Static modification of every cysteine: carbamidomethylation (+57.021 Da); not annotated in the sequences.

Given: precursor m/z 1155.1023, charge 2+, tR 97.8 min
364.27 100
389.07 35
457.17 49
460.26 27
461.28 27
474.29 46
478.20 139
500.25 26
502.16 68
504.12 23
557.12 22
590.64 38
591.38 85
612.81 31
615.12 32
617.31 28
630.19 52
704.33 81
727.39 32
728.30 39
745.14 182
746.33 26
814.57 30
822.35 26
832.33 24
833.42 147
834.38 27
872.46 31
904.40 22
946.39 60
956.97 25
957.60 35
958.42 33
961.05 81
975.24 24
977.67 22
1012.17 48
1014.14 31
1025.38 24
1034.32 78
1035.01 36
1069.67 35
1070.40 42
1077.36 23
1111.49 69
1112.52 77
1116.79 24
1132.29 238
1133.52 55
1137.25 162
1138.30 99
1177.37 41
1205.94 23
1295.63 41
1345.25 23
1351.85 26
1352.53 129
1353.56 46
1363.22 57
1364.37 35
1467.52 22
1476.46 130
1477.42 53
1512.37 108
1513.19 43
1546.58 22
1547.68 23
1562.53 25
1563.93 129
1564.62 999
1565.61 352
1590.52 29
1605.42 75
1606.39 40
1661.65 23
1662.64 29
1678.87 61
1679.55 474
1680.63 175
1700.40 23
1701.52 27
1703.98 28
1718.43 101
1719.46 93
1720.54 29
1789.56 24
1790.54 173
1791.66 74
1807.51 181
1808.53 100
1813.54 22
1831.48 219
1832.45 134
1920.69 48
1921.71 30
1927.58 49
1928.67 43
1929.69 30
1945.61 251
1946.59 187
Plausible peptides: {"GLAFIQDPDGYWIEILNPNK[Label:13C(6)]": "99%"}
PTMs: a heavy SILAC label on K20; Molecular formula: C102[13C]6H159N25O31; Theoretical neutral mass: 2308.1835 Da; Precursor error: +2.8 ppm; Intensity explained: 74%; Bond coverage: 15 of 19; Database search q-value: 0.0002; From protein: Lactoylglutathione lyase (Glo1, Q9CPU0); Location: 160-179; Residues the ladder does not order: G1-A3, P18-K20
Interpreted peaks: [(1564.62, "y13"), (1679.55, "y14"), (1565.61, "y13 isotope"), (1945.61, "b17"), (1132.29, "y9"), (1831.48, "b16"), (1946.59, "b17 isotope"), (745.14, "b7"), (1807.51, "y15"), (1680.63, "y14 isotope"), (1790.54, "y15-17"), (833.42, "y7"), (478.20, "y4"), (1832.45, "b16 isotope"), (1476.46, "b13"), (1352.53, "y11"), (1718.43, "b15"), (364.27, "y3"), (1808.53, "y15 isotope"), (1719.46, "b15 isotope"), (591.38, "y5"), (704.33, "y6"), (961.05, "y16^2+"), (1034.32, "y17^2+"), (1605.42, "b14"), (1791.66, "y15-17 isotope"), (502.16, "b5"), (946.39, "y8"), (1477.42, "b13 isotope"), (630.19, "b6"), (1927.58, "b17-18"), (1920.69, "y16"), (1353.56, "y11 isotope"), (1177.37, "b11"), (1606.39, "b14 isotope"), (728.30, "b7-17"), (389.07, "b4"), (1014.14, "b10"), (1921.71, "y16 isotope"), (1662.64, "y14-17"), (834.38, "y7 isotope"), (1701.52, "b15-17"), (746.33, "b7 isotope"), (1789.56, "y15-18"), (1661.65, "y14-18"), (1345.25, "b12-18"), (1813.54, "b16-18"), (904.40, "y15^2+"), (1467.52, "y12"), (1546.58, "y13-18")]

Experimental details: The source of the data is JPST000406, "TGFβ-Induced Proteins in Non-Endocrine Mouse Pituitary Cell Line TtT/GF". Taxon: Mus musculus. The sample: strain: TtT/GF; material: cultured cells; silac mix: vehicle (light) and SB431542 TGFβ receptor I inhibitor (heavy); fraction: fraction 1. Proteins were subjected to digestion with trypsin. Spectra from LTQ Orbitrap. Low-resolution MS/MS; allow 0.5 m/z on fragment masses.